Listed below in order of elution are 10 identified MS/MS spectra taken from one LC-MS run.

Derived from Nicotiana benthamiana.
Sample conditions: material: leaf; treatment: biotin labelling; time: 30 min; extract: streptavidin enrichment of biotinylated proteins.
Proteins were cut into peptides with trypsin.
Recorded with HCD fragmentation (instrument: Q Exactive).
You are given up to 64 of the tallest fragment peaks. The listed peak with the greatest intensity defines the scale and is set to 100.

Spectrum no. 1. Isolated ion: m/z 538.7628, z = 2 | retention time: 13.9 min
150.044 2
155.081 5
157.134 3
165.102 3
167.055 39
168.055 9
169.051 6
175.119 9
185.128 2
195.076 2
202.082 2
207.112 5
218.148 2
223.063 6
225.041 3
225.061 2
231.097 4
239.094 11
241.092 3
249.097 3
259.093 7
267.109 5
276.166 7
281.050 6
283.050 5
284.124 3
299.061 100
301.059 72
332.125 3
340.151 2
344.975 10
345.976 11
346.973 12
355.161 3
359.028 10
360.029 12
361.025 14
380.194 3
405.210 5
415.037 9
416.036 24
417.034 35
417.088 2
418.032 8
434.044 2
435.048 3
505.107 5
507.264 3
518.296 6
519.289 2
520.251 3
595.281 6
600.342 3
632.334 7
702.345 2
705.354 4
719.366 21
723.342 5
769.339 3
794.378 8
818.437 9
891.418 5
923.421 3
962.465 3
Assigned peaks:
y1: 175.119
y2: 276.166
y3: 405.210
y4: 518.296
y5: 632.334
y6: 719.366
y7: 818.437
b2: 259.093
y6-NH3: 702.345
b3-H2O: 340.151
a2: 231.097
Likeliest peptide: EEVSNLETR
Estimated probability: 90%
Mods: none; Theoretical neutral mass: 1075.5146 Da; Intensity explained: 13%; Backbone bonds with an ion: 7 of 8

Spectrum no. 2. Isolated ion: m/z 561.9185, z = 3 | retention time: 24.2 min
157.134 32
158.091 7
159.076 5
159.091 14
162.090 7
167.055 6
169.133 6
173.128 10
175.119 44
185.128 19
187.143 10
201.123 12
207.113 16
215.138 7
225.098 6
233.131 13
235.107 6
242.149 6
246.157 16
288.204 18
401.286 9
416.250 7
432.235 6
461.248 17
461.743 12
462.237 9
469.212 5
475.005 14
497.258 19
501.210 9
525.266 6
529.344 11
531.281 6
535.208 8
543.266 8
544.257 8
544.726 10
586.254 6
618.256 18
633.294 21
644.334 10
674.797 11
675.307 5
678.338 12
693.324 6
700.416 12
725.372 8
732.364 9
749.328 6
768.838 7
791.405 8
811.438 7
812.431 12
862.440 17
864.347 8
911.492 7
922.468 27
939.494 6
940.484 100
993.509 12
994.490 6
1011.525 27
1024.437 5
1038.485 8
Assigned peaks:
y1: 175.119
y6: 749.328
y7: 864.347
y8^2: 501.210
y9^2: 544.726
y10^2: 618.256
y11^2: 674.797
y13^2: 768.838
b2: 235.107
y1-NH3: 158.091
y8-CH4SO^2: 469.212
y9-CH4SO: 1024.437
y10-CH4SO^2: 586.254
a2: 207.113
Likeliest peptide: FSTLFSHDQDSM[Oxidation]PR
Estimated probability: 99%
Mods: oxidation on M12; Theoretical neutral mass: 1682.7359 Da; Intensity explained: 20%; Backbone bonds with an ion: 9 of 13

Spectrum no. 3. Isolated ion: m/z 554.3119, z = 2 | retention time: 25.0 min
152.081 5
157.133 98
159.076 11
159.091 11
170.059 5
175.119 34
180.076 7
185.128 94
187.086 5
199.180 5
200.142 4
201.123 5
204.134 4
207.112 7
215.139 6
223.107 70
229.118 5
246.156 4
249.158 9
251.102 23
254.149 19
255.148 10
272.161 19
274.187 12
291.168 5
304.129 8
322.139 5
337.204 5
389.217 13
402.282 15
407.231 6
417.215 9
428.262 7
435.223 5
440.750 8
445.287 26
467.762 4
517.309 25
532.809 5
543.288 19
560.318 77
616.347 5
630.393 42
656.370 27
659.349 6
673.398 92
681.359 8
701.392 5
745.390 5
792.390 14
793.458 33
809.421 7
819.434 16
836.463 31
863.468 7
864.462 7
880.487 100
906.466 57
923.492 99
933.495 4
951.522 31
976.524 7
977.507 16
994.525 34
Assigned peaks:
y3: 407.231
y7: 836.463
y8: 923.492
y9: 994.525
b2: 185.128
b3: 272.161
b7: 701.392
b8: 864.462
y3-H2O: 389.217
y7-NH3: 819.434
y8-NH3: 906.466
y9-H2O: 976.524
y9-NH3: 977.507
b3-H2O: 254.149
a2: 157.133
a7: 673.398
Likeliest peptide: IASTTARYPK
Estimated probability: 99%
Mods: none; Theoretical neutral mass: 1106.6084 Da; Intensity explained: 45%; Backbone bonds with an ion: 5 of 9

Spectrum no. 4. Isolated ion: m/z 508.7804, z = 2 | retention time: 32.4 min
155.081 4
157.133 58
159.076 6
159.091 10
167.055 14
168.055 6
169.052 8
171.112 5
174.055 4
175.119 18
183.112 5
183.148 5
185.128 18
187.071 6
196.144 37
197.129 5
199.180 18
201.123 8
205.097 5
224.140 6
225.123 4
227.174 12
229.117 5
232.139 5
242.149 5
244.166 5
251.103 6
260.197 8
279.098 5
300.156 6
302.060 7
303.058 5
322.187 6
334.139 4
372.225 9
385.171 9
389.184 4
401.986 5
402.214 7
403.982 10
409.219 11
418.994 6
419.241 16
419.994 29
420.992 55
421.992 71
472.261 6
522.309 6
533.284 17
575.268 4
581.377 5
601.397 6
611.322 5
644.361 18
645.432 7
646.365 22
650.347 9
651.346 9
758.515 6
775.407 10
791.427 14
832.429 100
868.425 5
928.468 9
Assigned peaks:
y1: 175.119
y2: 322.187
y3: 419.241
y4: 533.284
y5: 646.365
y6: 775.407
y7: 832.429
b2: 185.128
b3: 242.149
y3-NH3: 402.214
b3-H2O: 224.140
a2: 157.133
internal LGE: 300.156
Likeliest peptide: ALGELNPFR
Estimated probability: 99%
Mods: none; Theoretical neutral mass: 1015.5451 Da; Intensity explained: 35%; Backbone bonds with an ion: 7 of 8

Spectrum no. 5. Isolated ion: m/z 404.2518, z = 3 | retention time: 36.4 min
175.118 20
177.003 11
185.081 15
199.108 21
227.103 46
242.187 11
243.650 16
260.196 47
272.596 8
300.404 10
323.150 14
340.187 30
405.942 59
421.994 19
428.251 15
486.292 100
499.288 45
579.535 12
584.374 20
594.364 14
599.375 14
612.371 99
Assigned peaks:
y2: 260.196
y4: 486.292
y4^2: 243.650
y5: 599.375
b4: 428.251
b5: 499.288
b6: 612.371
y2-H2O: 242.187
b6-H2O: 594.364
a6: 584.374
internal PE-CO: 199.108
internal PE: 227.103
internal LPE: 340.187
Likeliest peptide: KGLEALLPELK
Estimated probability: 99%
Mods: none; Theoretical neutral mass: 1209.7333 Da; Intensity explained: 74%; Backbone bonds with an ion: 5 of 10

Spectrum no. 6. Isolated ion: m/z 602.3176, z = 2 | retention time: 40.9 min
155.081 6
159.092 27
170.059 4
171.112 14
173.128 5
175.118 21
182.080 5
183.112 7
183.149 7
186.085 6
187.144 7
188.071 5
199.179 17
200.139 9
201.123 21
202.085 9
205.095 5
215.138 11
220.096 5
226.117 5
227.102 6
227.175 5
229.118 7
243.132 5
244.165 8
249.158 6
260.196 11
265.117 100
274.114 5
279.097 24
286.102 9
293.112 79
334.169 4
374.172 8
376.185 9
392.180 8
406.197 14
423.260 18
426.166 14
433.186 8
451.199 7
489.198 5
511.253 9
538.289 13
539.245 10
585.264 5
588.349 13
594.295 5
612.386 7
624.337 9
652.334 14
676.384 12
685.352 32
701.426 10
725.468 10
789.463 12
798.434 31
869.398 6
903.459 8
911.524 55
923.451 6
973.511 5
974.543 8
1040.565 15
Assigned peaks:
y2: 260.196
y3: 423.260
y4: 538.289
y5: 685.352
y6: 798.434
y7: 911.524
y8: 1040.565
b2: 293.112
b3: 406.197
a2: 265.117
internal LL-CO: 199.179
internal EL-CO: 215.138
internal LL: 227.175
internal EL: 243.132
internal DY: 279.097
internal LFD: 376.185
internal DYI: 392.180
internal FDY: 426.166
Likeliest peptide: YELLFDYIK
Estimated probability: 99%
Mods: none; Theoretical neutral mass: 1202.6223 Da; Intensity explained: 54%; Backbone bonds with an ion: 7 of 8

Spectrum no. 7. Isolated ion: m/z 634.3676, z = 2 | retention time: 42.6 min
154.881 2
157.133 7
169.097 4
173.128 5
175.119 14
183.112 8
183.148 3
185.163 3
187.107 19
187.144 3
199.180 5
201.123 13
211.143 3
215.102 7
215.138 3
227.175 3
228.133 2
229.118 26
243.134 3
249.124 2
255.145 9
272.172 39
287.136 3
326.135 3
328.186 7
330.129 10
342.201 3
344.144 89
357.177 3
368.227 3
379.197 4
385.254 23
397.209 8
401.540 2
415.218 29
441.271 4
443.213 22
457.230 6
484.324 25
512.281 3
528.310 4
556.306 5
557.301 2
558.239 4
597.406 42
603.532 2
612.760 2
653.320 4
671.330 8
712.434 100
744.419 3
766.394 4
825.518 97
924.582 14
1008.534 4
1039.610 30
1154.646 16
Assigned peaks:
y1: 175.119
y2: 272.172
y3: 385.254
y4: 484.324
y5: 597.406
y6: 712.434
y7: 825.518
y8: 924.582
y9: 1039.610
y10: 1154.646
b2: 229.118
b3: 344.144
b4: 443.213
b6: 671.330
y2-NH3: 255.145
y3-NH3: 368.227
b3-H2O: 326.135
b6-H2O: 653.320
b7-H2O: 766.394
a2: 201.123
a4: 415.218
internal IP-CO: 183.148
internal DV-CO: 187.107
internal IP: 211.143
internal DV: 215.102
internal DVI: 328.186
internal DDV: 330.129
internal IDL: 342.201
internal VIDL: 441.271
Likeliest peptide: LDDVIDLVIPR
Estimated probability: 99%
Mods: none; Theoretical neutral mass: 1266.7184 Da; Intensity explained: 86%; Backbone bonds with an ion: 10 of 10

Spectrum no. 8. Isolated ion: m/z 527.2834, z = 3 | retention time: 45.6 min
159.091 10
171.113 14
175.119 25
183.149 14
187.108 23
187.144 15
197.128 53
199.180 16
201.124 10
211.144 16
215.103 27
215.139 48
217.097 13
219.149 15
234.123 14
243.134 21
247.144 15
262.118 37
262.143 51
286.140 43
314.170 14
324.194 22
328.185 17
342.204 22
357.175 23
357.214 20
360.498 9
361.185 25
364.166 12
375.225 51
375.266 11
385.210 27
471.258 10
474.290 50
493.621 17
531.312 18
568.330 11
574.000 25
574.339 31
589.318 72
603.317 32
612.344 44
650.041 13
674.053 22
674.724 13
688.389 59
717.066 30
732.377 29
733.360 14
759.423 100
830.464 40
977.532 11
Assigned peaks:
y2: 262.143
y3: 375.225
y4: 474.290
y5: 589.318
y6: 688.389
y7: 759.423
y8: 830.464
y9: 977.532
b2: 243.134
b3: 342.204
b5: 603.317
y3-H2O: 357.214
b3-H2O: 324.194
b4-H2O: 471.258
b6-H2O: 732.377
b6-NH3: 733.360
a2: 215.139
internal AV: 171.113
internal VD-CO: 187.108
internal VD: 215.103
internal VF-CO: 219.149
internal FN-CO: 234.123
internal VF: 247.144
internal FN: 262.118
internal AVD: 286.140
internal VDV: 314.170
internal DVL: 328.185
internal AAVD: 357.175
internal VFN: 361.185
internal AVDV: 385.210
Likeliest peptide: EIVFNFAAVDVLDK
Estimated probability: 99%
Mods: none; Theoretical neutral mass: 1578.8294 Da; Intensity explained: 69%; Backbone bonds with an ion: 10 of 13

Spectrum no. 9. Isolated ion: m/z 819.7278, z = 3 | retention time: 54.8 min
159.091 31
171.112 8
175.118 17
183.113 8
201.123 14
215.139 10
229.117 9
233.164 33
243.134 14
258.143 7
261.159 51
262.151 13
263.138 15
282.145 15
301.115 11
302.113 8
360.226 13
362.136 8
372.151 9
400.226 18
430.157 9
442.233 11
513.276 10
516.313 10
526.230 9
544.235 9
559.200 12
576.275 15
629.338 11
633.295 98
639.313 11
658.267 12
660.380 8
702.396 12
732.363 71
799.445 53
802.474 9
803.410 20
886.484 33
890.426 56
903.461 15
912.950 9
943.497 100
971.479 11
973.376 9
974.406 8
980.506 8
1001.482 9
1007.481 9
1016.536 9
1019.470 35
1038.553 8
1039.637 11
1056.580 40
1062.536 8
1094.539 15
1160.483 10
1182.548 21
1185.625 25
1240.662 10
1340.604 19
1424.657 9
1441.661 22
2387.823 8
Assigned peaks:
y1: 175.118
y4: 516.313
y5: 702.396
y6: 799.445
y6^2: 400.226
y7: 886.484
y8: 943.497
y9: 1056.580
y10: 1185.625
b3: 301.115
b4: 430.157
b5: 559.200
b6: 658.267
b9: 973.376
internal LGS: 258.143
immonium W: 159.091
Likeliest peptide: DGQEEVAEDWLELGSPWEIVR
Estimated probability: 99%
Mods: none; Theoretical neutral mass: 2456.1496 Da; Intensity explained: 33%; Backbone bonds with an ion: 13 of 20

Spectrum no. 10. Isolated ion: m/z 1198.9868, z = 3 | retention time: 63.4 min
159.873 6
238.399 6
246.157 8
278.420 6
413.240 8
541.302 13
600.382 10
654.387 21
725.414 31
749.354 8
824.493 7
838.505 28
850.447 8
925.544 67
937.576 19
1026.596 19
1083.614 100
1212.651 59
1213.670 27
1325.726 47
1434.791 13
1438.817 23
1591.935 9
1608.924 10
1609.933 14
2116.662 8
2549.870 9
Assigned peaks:
y2: 246.157
y6: 600.382
y9: 925.544
y10: 1026.596
y11: 1083.614
y12: 1212.651
y13: 1325.726
y14: 1438.817
y16: 1608.924
b5: 541.302
b6: 654.387
b7: 725.414
b8: 838.505
b9: 937.576
y16-NH3: 1591.935
internal DIAI: 413.240
y16 M+1: 1609.933
Likeliest peptide: ALLQDIAIVTGAEYQATDLGLLIEGTPVEALGIAR
Estimated probability: 90%
Mods: none; Theoretical neutral mass: 3593.9556 Da; Intensity explained: 83%; Backbone bonds with an ion: 14 of 34